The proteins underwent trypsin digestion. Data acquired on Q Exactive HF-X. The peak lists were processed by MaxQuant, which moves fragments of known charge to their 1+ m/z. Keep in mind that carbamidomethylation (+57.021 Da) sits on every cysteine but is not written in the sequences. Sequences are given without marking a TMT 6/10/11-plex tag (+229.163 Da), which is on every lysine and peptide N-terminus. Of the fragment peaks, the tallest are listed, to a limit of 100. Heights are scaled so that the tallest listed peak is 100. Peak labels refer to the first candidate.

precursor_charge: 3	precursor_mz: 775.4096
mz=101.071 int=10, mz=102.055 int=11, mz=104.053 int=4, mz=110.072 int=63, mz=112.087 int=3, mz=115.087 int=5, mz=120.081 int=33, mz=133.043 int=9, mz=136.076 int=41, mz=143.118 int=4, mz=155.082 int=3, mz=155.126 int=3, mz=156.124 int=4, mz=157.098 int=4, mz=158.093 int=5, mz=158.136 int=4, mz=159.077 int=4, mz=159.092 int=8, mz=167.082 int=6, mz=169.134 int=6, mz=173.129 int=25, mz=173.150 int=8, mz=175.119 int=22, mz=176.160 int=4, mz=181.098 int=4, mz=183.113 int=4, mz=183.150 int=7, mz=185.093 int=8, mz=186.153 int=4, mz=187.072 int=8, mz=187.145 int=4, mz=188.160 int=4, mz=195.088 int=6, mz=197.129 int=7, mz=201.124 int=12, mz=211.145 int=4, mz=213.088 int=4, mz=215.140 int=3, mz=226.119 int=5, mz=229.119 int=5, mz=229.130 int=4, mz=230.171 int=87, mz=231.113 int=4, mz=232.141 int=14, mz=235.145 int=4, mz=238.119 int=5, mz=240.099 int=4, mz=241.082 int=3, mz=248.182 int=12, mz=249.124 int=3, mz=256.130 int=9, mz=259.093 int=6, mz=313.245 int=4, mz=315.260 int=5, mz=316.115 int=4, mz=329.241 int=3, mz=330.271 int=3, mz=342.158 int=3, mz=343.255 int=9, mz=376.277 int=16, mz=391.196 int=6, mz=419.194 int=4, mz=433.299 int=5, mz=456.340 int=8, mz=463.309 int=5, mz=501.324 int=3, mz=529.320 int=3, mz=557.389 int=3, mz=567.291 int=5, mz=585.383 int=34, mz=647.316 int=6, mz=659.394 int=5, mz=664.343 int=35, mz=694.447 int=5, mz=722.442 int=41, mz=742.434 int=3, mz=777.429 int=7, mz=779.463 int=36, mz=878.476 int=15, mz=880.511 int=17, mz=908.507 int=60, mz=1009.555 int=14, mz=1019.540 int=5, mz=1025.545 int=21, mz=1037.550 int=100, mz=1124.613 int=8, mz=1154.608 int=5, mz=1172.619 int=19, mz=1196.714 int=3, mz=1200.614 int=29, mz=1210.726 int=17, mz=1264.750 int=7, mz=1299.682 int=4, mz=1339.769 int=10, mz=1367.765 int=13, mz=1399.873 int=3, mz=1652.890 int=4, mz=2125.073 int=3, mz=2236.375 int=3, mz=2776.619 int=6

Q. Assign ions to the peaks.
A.
y1 +R: 175.119
y5: 567.291
y6 +P: 664.343
y7 +L: 777.429
y8 +T: 878.476
y9 +F: 1025.545
y10 +V: 1124.613
b1 +L: 343.255
b2 +L: 456.340
b3 +E: 585.383
b4 +H: 722.442
b5 +G: 779.463
b6 +E: 908.507
b7 +E: 1037.550
b8 +Y: 1200.614
b9 +V: 1299.682
y1-NH3: 158.093
y2-NH3: 229.130
y6-NH3: 647.316
b7-H2O: 1019.540
a1: 315.260
a3: 557.389
a4: 694.447
a6: 880.511
a7: 1009.555
a8: 1172.619
internal PS-CO: 157.098
internal SA: 159.077
internal PS-H2O: 167.082
internal LP-CO: 183.150
internal PS: 185.093
internal GE: 187.072
internal TL-CO: 187.145
internal HG: 195.088
internal TL-H2O: 197.129
internal LP: 211.145
internal TL: 215.140
internal FT-H2O: 231.113
internal PSA-H2O: 238.119
internal EE-H2O: 241.082
internal FT: 249.124
internal PSA: 256.130
internal EE: 259.093
internal GEE: 316.115
internal PSAY: 419.194
immonium E: 102.055
immonium H: 110.072
immonium R-NH3: 112.087
immonium F: 120.081
immonium Y: 136.076
cleaved tag: 230.171

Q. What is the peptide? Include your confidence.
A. LLEHGEEYVFTLPSAYAR
Probability correct: 99%
Close rivals: none